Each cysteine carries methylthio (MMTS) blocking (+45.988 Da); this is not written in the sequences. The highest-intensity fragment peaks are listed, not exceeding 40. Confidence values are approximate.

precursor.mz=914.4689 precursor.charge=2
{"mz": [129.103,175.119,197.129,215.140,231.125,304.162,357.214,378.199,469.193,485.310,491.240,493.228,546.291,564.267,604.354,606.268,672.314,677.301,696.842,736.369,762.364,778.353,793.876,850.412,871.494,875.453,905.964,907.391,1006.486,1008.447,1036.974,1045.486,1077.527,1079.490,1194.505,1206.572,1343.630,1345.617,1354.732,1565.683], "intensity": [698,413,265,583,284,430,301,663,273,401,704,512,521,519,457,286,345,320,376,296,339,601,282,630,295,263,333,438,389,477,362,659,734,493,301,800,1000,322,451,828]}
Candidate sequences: {"LKN(deam)KHEAMITDLEER": "95%"}
Elemental formula: C77H130N22O27S; Calculated mass: 1826.9196 Da; Precursor error: +2.0 ppm; Backbone bonds with an ion: 11 of 14; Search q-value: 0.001; Species: Mus musculus; Neutral mass: 1826.923 Da
Annotation: 175.119 is y1, 304.162 is y2, 357.214 is b3, 485.310 is b4, 546.291 is y4, 604.354 is b5-H2O, 672.314 is y11^2, 736.369 is y12^2, 762.364 is y6, 793.876 is y13^2, 875.453 is y7, 905.964 is p-NH3^2, 1006.486 is y8, 1077.527 is y9, 1206.572 is y10, 1343.630 is y11

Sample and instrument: Species sampled: Mus musculus. Biotinylated lnc-GD2H RNA pulldown from C2C12 protein extract with streptavidin magnetic beads; SDS-PAGE, Coomassie-stained differential band excised, in-gel digestion; LC-MS/MS on Q Exactive; UniProt search. Sample conditions: strain: C2C12; material: myoblast cell protein extract; treatment: biotinylated lnc-GD2H RNA pulldown; extract: streptavidin RNA pulldown, excised gel band. The digesting enzyme was trypsin. MS instrument: Q Exactive.